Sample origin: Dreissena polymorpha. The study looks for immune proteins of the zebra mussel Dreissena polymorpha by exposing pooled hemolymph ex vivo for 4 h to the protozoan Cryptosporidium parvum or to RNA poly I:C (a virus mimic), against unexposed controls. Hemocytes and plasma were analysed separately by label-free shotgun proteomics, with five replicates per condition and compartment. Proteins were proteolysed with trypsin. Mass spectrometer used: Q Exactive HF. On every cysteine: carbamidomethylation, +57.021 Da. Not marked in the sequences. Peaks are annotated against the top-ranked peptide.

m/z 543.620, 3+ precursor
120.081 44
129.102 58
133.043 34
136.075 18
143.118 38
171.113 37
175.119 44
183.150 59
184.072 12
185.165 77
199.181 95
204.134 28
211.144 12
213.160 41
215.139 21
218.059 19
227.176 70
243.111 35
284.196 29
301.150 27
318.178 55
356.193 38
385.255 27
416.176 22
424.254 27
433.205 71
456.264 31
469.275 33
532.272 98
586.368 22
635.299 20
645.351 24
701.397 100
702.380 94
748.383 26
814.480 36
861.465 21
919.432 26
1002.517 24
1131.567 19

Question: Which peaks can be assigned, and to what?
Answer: 204.134: y2 +GK, 318.178: y3 +N, 433.205: y4 +D, 532.272: y5 +V, 645.351: y6 +L, 702.380: y7 +G, 919.432: y9 +GC, 227.176: b2 +IL, 284.196: b3 +G, 469.275: b5 +GQ, 129.102: y1-H2O, 301.150: y3-NH3, 416.176: y4-NH3, 199.181: a2, 143.118: internal LG-CO, 171.113: internal LG, 185.165: internal LV-CO, 213.160: internal LV, 218.059: internal GC, 243.111: internal GGQ, 356.193: internal LGGQ, 133.043: imm. C(cam)

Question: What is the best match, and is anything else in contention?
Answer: ILGGQLGAGCGLVDNGK
Reliability: almost certain, 99%
Not ruled out: none close

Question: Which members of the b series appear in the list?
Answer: b2, b3 and b5.

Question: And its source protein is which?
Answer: Reelin (DPMN_131701, A0A9D4FR46), residues 262 to 278.